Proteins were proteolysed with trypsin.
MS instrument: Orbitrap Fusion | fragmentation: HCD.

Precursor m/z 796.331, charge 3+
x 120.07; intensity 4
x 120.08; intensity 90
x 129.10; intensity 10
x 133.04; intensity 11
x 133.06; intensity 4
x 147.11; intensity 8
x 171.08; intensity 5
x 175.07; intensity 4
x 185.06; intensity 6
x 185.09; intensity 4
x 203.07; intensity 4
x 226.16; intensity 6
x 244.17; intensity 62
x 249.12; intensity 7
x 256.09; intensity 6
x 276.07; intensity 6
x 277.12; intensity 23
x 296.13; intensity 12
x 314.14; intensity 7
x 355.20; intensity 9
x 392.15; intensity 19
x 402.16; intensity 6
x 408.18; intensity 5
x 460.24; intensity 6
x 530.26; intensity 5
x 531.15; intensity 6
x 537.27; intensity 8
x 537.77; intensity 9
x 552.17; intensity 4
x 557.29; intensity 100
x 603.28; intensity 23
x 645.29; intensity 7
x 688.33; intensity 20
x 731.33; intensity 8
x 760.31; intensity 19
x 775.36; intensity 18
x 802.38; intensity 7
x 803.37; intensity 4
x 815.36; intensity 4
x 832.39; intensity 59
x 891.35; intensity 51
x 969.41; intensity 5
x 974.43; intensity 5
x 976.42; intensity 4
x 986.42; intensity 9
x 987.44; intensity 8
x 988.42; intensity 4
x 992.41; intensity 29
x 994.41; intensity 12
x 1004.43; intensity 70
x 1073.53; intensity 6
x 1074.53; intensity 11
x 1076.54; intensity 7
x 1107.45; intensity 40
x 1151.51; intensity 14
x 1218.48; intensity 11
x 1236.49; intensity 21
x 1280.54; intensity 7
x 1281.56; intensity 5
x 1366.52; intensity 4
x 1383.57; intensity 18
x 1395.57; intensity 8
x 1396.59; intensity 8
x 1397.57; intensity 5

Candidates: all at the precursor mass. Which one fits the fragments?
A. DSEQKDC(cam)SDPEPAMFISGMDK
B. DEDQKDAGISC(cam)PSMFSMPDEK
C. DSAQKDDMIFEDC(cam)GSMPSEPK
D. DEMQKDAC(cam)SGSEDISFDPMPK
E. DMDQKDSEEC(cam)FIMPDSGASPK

Answer: C
b and y ions matched in the spectrum: 3 for A, 1 for B, 21 for C, 2 for D and 2 for E.

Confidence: 99%
Annotated peaks:
557.29 y5
120.08 Imm-F
1004.43 b9
244.17 y2
832.39 y8
891.35 b8
1107.45 y10
992.41 y9
277.12 internal FE
1236.49 y11
688.33 y6
392.15 internal FED
760.31 b7
775.36 y7
1383.57 y12
1151.51 b10
1218.48 y11-H2O
133.04 Imm-C(cam)
129.10 y1-H2O
986.42 b9-H2O
355.20 y3-H2O
147.11 y1
1395.57 b12
1280.54 b11
249.12 internal FE-CO
314.14 b6-H2O(2+)
645.29 b6
226.16 y2-H2O
256.09 b3-H2O
276.07 internal DC(cam)
402.16 b4
185.06 b2-H2O
460.24 y4
408.18 y8-NH3(2+)
530.26 b5
175.07 a2
185.09 internal PS
203.07 b2
815.36 y8-NH3
1366.52 y12-NH3